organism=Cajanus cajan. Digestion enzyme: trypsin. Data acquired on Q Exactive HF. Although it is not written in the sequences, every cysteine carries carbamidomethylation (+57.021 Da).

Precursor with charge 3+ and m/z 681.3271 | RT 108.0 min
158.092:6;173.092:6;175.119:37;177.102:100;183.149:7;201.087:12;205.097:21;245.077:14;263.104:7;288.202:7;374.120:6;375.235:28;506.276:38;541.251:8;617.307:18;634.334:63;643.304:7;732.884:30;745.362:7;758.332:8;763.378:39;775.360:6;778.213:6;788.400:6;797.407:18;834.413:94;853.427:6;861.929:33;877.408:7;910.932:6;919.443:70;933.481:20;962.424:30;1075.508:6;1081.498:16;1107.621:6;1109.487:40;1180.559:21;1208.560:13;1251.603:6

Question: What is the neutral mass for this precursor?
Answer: It comes to 2040.959 Da, via (m/z − 1.00728) × 3.

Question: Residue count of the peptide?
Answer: Number of residues: 17.

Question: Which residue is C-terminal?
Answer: R, arginine.

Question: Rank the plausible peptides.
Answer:
- GFDEEIRDFVAEQMSLR: 0.99

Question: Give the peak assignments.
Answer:
158.09  y1-NH3
173.09  int(AE-CO)
175.12  y1
177.10  a2
201.09  int(AE)
205.10  b2
245.08  int(DE)
263.10  int(FD)
288.20  y2
374.12  int(DEE)
375.24  y3
506.28  y4
617.31  y5-NH3
634.33  y5
732.88  y12^2
745.36  y6-H2O
763.38  y6
788.40  y13-H2O^2
797.41  y13^2
834.41  y7
861.93  y14^2
910.93  y15-NH3^2
919.44  y15^2
933.48  y8
962.42  b8
1081.50  a9
1109.49  b9
1180.56  a10
1208.56  b10